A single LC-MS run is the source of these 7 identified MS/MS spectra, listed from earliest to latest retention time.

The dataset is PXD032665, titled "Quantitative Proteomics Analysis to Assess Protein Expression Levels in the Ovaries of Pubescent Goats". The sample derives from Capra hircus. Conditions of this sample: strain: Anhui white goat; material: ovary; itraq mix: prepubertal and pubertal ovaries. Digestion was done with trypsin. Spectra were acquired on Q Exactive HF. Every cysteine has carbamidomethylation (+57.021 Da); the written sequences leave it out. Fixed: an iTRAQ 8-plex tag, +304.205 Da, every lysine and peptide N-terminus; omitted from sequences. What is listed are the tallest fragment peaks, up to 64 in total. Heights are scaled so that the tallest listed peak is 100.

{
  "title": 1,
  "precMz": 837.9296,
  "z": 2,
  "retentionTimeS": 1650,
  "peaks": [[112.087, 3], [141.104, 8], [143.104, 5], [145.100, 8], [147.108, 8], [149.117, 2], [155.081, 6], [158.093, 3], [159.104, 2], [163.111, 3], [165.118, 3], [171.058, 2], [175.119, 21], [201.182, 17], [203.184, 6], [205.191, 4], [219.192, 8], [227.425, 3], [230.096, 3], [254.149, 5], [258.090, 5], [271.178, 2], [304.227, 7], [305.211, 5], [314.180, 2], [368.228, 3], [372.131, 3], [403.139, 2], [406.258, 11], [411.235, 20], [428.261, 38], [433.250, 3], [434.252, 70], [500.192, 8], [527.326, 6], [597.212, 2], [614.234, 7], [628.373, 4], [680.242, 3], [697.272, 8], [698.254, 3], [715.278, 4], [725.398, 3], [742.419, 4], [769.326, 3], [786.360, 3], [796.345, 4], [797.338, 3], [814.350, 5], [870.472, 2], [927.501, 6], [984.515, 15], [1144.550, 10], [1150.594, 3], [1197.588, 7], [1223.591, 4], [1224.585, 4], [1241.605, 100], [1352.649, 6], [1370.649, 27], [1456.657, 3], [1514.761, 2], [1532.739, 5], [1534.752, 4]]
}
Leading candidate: EPCGGQNTVPGVR
Match probability: 99%
Identified fragments:
- y(12), 1241.605
- b(1), 434.252
- y(4), 428.261
- y(1), 175.119
- y(4)-NH3, 411.235
- y(10), 984.515
- a(1), 406.258
- y(11), 1144.550
- PCGGQ internal, 500.192
- PCGGQN internal, 614.234
- y(5), 527.326
- PG internal, 155.081
- y(9), 927.501
- PC internal, 258.090
- VPG internal, 254.149
- tag ion, 305.211
- y(12)-NH3, 1224.585
- y(12)-H2O, 1223.591
- y(6), 628.373
- y(7), 742.419
- PC-CO internal, 230.096
- y(7)-NH3, 725.398
- y(1)-NH3, 158.093
- immonium R-NH3, 112.087
- PCGG internal, 372.131
- CGGQ internal, 403.139
- y(3)-NH3, 314.180
- y(8), 870.472

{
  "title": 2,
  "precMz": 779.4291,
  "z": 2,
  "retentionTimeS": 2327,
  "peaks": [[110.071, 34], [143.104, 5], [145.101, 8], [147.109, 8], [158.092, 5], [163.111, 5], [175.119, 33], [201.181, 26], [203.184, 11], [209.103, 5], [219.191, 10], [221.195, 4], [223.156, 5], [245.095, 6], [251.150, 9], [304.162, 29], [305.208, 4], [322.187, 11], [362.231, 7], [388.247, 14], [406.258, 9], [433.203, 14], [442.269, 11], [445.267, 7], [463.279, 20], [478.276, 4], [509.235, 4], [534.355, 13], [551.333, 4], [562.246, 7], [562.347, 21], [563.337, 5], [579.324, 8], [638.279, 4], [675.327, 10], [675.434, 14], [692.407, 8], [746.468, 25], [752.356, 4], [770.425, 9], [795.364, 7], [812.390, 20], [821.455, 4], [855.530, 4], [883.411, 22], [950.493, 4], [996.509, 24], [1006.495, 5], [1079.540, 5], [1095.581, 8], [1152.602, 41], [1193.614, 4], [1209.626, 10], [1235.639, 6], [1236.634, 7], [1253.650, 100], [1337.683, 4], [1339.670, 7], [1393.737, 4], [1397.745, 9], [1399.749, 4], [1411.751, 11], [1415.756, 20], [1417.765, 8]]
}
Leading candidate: TGVLAHLEEER
Match probability: 99%
Identified fragments:
- y(10), 1152.602
- immonium H, 110.071
- y(1), 175.119
- y(2), 304.162
- b(5), 746.468
- y(8), 996.509
- y(7), 883.411
- b(3), 562.347
- b(2), 463.279
- y(6), 812.390
- b(4), 675.434
- y(3), 433.203
- a(3), 534.355
- LAH internal, 322.187
- b(6)^2, 442.269
- y(5), 675.327
- HL internal, 251.150
- b(1), 406.258
- parent-H2O^2, 770.425
- y(9), 1095.581
- y(4), 562.246
- y(6)-NH3, 795.364
- b(2)-H2O, 445.267
- AH internal, 209.103
- y(1)-NH3, 158.092
- HL-CO internal, 223.156
- b(8)^2, 563.337
- HLEE internal, 509.235

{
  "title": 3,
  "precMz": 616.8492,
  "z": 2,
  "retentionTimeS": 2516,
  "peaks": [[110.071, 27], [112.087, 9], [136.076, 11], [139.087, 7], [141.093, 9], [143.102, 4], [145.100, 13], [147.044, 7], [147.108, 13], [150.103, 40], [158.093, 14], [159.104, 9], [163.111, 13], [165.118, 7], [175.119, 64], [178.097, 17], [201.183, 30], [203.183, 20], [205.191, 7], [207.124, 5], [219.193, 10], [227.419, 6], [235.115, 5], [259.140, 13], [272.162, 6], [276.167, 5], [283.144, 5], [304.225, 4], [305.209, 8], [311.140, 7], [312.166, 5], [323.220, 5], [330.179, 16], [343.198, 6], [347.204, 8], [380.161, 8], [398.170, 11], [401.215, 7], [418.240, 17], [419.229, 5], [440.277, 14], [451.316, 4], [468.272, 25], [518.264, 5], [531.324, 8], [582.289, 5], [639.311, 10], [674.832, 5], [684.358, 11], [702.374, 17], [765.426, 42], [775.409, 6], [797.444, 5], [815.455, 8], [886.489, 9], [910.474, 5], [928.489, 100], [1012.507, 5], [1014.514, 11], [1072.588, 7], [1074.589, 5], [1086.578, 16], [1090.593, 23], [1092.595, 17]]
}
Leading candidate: YFSLAATR
Match probability: 99%
Identified fragments:
- y(1), 175.119
- y(7), 765.426
- b(1), 468.272
- y(4), 418.240
- b(3), 702.374
- y(3)-NH3, 330.179
- y(1)-NH3, 158.093
- a(1), 440.277
- y(2)-NH3, 259.140
- b(3)-H2O, 684.358
- immonium Y, 136.076
- immonium R-NH3, 112.087
- b(5), 886.489
- b(4), 815.455
- y(5), 531.324
- y(3), 347.204
- tag ion, 305.209
- y(4)-NH3, 401.215
- SLA internal, 272.162
- SLAA internal, 343.198
- FSLA internal, 419.229
- b(4)-H2O, 797.444
- y(2), 276.167

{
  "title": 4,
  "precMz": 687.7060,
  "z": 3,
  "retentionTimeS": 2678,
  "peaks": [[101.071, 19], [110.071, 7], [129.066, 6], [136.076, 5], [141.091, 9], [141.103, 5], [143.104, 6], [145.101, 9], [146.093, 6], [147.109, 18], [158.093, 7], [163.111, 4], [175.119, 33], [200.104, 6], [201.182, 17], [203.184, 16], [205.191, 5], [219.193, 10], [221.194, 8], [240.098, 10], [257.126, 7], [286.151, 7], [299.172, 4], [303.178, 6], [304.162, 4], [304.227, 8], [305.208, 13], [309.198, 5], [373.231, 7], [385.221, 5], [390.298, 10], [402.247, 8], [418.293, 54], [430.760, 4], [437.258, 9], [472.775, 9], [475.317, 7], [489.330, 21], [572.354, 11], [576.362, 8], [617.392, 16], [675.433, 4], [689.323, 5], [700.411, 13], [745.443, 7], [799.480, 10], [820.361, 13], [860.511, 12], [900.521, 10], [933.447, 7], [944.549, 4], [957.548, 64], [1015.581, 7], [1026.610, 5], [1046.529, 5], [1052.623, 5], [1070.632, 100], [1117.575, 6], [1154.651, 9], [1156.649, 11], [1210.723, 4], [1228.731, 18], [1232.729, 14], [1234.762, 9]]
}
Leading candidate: LAQQQAALLMQQEER
Match probability: 99%
Identified fragments:
- b(1), 418.293
- y(1), 175.119
- b(2), 489.330
- immonium Q, 101.071
- b(3), 617.392
- y(6), 820.361
- a(1), 390.298
- y(2)-H2O, 286.151
- y(1)-NH3, 158.093
- y(7), 933.447
- b(7), 1015.581
- b(4), 745.443
- y(9), 1117.575
- y(5), 689.323
- y(8), 1046.529
- y(2), 304.162
- b(6), 944.549
Further peaks fit a co-eluting peptide: LGTVQGIVGAR (2+), giving y(3) 303.178, y(4) 402.247, b(2) 475.317, y(6) 572.354, b(3) 576.362, b(4) 675.433, y(7) 700.411, y(8) 799.480, b(6) 860.511, y(9) 900.521, y(10) 957.548

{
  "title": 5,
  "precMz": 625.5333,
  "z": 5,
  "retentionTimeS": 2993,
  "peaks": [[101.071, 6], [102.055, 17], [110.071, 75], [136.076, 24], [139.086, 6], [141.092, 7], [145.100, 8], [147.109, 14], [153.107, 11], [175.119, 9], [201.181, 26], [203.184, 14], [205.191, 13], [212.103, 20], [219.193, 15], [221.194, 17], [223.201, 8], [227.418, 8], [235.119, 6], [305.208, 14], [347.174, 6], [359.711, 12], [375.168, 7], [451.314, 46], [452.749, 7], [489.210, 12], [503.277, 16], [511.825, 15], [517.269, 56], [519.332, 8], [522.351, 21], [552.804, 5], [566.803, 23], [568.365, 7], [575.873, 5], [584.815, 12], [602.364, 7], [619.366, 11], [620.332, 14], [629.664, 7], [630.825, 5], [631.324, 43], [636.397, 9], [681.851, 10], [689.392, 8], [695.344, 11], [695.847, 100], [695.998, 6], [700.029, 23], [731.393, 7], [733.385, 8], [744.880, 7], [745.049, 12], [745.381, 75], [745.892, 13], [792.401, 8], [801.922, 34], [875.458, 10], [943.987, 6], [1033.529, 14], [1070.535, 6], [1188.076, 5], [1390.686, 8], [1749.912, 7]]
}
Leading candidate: RQEWEVEEVLFHPNYNLNAK
Match probability: 99%
Identified fragments:
- b(8)^2, 695.847
- b(9)^2, 745.381
- immonium H, 110.071
- b(5)^2, 517.269
- y(1), 451.314
- b(7)^2, 631.324
- b(10)^2, 801.922
- immonium Y, 136.076
- b(6)^2, 566.803
- b(14)^3, 700.029
- y(2), 522.351
- PN internal, 212.103
- immonium E, 102.055
- b(5), 1033.529
- PNYN internal, 489.210
- b(3)^2, 359.711
- y(3)-NH3, 619.366
- b(11)^2, 875.458
- y(3), 636.397
- b(8), 1390.686
- b(16)^3, 792.401
- b(11), 1749.912
- b(4)^2, 452.749
- b(12)^3, 629.664
- PNY internal, 375.168
- b(12)^2, 943.987
- HP internal, 235.119
- immonium Q, 101.071
- b(16)^2, 1188.076

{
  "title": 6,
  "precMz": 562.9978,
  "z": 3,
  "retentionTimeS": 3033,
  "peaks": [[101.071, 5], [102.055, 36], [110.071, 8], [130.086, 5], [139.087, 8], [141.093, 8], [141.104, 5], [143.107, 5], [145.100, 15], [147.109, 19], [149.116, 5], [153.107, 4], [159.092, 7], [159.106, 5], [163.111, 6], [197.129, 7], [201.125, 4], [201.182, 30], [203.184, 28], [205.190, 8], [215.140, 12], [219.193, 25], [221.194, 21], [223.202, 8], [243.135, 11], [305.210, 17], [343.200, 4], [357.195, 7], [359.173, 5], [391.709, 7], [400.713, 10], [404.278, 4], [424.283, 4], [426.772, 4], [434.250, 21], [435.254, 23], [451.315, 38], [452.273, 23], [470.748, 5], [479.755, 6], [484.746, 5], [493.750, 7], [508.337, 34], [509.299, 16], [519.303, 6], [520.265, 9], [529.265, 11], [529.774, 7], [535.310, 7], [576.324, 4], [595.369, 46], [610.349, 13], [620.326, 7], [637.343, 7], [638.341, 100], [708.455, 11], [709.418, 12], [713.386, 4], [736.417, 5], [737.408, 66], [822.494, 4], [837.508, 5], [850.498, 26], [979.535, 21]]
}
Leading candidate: FGEVLEISGK
Match probability: 99%
Identified fragments:
- b(3), 638.341
- b(4), 737.408
- y(3), 595.369
- y(1), 451.315
- immonium E, 102.055
- y(2), 508.337
- b(5), 850.498
- b(1), 452.273
- b(6), 979.535
- tag ion, 305.210
- b(2), 509.299
- a(3), 610.349
- LE-CO internal, 215.140
- a(4), 709.418
- LE internal, 243.135
- y(4), 708.455
- b(3)-H2O, 620.326
- a(5), 822.494
- a(1), 424.283

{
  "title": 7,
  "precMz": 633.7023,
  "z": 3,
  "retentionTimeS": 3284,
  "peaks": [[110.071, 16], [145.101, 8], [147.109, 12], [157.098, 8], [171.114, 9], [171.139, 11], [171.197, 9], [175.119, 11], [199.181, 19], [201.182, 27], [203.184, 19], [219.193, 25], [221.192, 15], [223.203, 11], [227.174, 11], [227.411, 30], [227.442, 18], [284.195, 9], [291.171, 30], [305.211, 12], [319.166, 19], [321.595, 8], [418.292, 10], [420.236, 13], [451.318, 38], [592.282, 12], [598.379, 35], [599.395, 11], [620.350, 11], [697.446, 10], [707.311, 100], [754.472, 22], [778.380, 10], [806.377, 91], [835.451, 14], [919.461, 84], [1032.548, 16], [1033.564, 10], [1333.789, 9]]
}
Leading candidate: DGDDVIIIGVFK
Match probability: 99%
Identified fragments:
- b(4), 707.311
- b(5), 806.377
- b(6), 919.461
- y(1), 451.318
- y(2), 598.379
- y(4), 754.472
- II-CO internal, 199.181
- b(7), 1032.548
- b(1), 420.236
- tag ion, 305.211
- b(3), 592.282
- II internal, 227.174
- a(5), 778.380
- y(3), 697.446
- IIG internal, 284.195